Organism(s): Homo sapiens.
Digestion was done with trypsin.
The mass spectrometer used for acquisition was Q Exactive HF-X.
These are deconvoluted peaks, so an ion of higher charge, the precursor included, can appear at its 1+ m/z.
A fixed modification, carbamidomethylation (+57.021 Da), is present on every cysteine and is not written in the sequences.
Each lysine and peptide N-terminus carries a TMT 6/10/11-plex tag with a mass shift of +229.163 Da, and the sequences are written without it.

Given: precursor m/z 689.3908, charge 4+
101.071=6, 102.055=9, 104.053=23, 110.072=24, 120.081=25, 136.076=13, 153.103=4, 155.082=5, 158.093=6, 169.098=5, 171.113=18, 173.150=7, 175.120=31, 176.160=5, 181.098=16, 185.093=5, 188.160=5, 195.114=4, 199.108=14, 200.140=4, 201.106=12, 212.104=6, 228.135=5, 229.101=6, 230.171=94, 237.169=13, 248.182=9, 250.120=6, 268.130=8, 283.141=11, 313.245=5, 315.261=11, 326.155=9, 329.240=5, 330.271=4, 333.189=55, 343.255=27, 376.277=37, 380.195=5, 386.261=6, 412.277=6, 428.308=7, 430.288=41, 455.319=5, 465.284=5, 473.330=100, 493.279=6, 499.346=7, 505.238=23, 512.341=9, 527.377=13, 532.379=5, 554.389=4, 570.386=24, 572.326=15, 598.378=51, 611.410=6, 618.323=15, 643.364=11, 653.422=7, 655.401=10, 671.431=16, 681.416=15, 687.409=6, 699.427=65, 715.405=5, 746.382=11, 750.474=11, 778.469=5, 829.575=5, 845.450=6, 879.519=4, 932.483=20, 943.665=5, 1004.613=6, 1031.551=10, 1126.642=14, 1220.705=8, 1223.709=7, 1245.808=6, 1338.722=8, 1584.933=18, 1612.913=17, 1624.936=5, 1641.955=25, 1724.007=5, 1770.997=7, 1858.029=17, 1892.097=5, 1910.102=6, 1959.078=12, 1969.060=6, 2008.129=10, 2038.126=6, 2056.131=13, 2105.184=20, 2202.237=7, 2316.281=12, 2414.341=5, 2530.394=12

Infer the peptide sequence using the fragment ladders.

Precursor: m/z 689.3908; charge: 4+; neutral mass: 2753.534 Da.

y series, C-terminal residue first, counted from water plus a proton (19.018):
y1 175.120: +156.102 = R
y3 333.189: +158.069 = possibly A + S, or G + T (order not shown)
y5 505.238: +172.049 = possibly D + G (order not shown)
y6 618.323: +113.085 = L/I
y7 746.382: +128.059 = Q
y8 845.450: +99.068 = V
y9 932.483: +87.033 = S
y10 1031.551: +99.068 = V
y? 1584.933: +553.382 = a gap, left open
y? 1641.955: +57.022 = G
y? 1770.997: +129.042 = E
y? 1858.029: +87.032 = S
y? 1959.078: +101.049 = T
y? 2056.131: +97.053 = P
MH+ exceeds the last y ion by 698.41, corresponding to a gap, left open

b ions read from the N-terminal end; the starting point is a proton (1.007):
b1 343.255: +342.248 = L/I with the terminal +229.16
b2 430.288: +87.033 = S
b4 598.378: +168.090 = possibly A + P (order not shown)
b5 699.427: +101.049 = T
b? 1624.936: +925.509 = a gap, left open
b? 1724.007: +99.071 = V
b? 1910.102: +186.095 = possibly W, or S + V (order not shown)

The complement of y 1584.933 lies 454.32 from b 1624.936: possibly K(+229.16) + P (order not shown)

These steps get as far as LS{168.090}TPTSEG{454.32}VVSVQL{172.049}{158.069}R, leaving the gaps open. L stands for leucine or isoleucine, which have the same mass.

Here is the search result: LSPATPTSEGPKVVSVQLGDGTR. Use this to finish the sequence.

The gap of 168.090 is PA, calculated 168.090.
The gap of 454.32 is PK(tmt), calculated 454.311.
The gap of 172.049 is GD, calculated 172.048.
The gap of 158.069 is GT, calculated 158.069.
Peptide mass: 2753.533 Da (calculated).

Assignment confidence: 0.99
Interpreted peaks: 175.12 = y1; 333.19 = y3; 505.24 = y5; 618.32 = y6; 746.38 = y7; 845.45 = y8; 932.48 = y9; 1031.55 = y10; 1584.93 = y13; 1641.96 = y14; 1771.00 = y15; 1858.03 = y16; 1959.08 = y17; 2056.13 = y18; 343.26 = b1; 430.29 = b2; 598.38 = b4; 699.43 = b5; 1624.94 = b12; 1724.01 = b13; 1910.10 = b15; 158.09 = y1-NH3; 2038.13 = y18-H2O; 412.28 = b2-H2O; 681.42 = b5-H2O; 778.47 = b6-H2O; 879.52 = b7-H2O; 1892.10 = b15-H2O; 315.26 = a1; 499.35 = a3; 570.39 = a4; 671.43 = a5; 512.34 = internal-GPK; 554.39 = internal-PKV; 611.41 = internal-GPKV; 101.07 = immonium Q; 102.06 = immonium E; 230.17 = whole tag